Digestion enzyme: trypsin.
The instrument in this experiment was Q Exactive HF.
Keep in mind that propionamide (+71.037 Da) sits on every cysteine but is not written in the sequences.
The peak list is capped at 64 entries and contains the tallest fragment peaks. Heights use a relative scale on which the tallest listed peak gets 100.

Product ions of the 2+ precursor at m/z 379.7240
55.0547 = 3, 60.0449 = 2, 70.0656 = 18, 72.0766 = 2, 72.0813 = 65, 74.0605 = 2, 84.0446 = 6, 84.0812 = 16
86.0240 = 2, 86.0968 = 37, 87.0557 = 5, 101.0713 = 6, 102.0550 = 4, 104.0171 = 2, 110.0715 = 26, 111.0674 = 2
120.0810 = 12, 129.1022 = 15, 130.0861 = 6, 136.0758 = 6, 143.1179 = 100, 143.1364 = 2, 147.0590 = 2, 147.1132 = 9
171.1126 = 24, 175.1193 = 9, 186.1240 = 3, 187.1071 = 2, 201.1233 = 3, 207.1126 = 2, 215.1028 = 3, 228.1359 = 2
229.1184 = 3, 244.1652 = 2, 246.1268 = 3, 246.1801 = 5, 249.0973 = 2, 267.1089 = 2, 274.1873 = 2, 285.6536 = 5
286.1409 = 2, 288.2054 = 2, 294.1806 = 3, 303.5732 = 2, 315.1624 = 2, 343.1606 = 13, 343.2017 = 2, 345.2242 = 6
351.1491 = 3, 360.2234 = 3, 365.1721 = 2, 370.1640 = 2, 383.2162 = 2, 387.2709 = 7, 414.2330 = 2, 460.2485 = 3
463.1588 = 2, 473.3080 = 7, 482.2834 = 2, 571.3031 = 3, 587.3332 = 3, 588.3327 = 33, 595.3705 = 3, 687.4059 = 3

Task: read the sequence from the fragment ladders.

For the precursor at m/z 379.7240 in charge state 2+, the neutral mass is 757.433 Da.

y series, read from the C-terminus, beginning at water plus a proton (19.018):
y1 147.1132: +128.0954 = K
y2 246.1801: +99.0669 = V
y3 360.2234: +114.0433 = N
y4 473.3080: +113.0846 = L/I
y5 588.3327: +115.0247 = D
y6 687.4059: +99.0732 = V
Subtract the last y ion from the whole peptide (MH+): 71.03 = A

Reading from the N-terminal end, the b series starts at a proton (1.007):
b2 171.1126: +170.1053 = a mass that would fit A + V, or G + L/I
b3 286.1409: +115.0283 = D

Sequence matched: AVDLNVK (theoretical mass 757.433 Da). These steps cannot tell L from I.

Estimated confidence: 99%
Peak annotations: a2 (143.1179), immonium V (72.0813), immonium L/I (86.0968), y5 (588.3327), b2 (171.1126), immonium K-NH3 (84.0812), y1-H2O (129.1022), DLN internal (343.1606), y1 (147.1132), y4 (473.3080), y1-NH3 (130.0861), y2 (246.1801), immonium N (87.0557), y3 (360.2234), DL internal (229.1184), DL-CO internal (201.1233), VD internal (215.1028), y6 (687.4059), y5-NH3 (571.3031), b3 (286.1409), LN internal (228.1359), y3-NH3 (343.2017), VD-CO internal (187.1071)